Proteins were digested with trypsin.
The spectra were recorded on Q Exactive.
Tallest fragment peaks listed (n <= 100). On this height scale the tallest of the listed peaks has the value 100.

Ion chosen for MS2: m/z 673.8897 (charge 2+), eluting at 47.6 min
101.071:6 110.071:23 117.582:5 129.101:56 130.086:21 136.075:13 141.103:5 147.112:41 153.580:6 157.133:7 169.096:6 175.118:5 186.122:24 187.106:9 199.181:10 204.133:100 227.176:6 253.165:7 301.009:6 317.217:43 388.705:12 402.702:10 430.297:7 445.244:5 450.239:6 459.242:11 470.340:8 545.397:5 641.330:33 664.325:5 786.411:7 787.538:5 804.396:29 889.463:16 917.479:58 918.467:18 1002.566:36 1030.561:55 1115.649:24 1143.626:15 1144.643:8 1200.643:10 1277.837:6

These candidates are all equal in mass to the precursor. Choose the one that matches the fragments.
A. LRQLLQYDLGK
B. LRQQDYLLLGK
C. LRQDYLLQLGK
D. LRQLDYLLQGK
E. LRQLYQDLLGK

The answer is B. Series b and y, matched ions: 4 for A, 10 for B, 4 for C, 2 for D and 7 for E.

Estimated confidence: very strong
Marked peaks:
y2 204.133
b7 917.479
y1-H2O 129.101
b8 1030.561
y3 317.217
y1 147.112
a8 1002.566
b5 641.330
b6 804.396
y2-H2O 186.122
y1-NH3 130.086
imm(Y) 136.075
b7++ 459.242
b6++ 402.702
int. LL-CO 199.181
y2-NH3 187.106
y4 430.297
b2-NH3 253.165
imm(Q) 101.071
b7-H2O++ 450.239
int. LL 227.176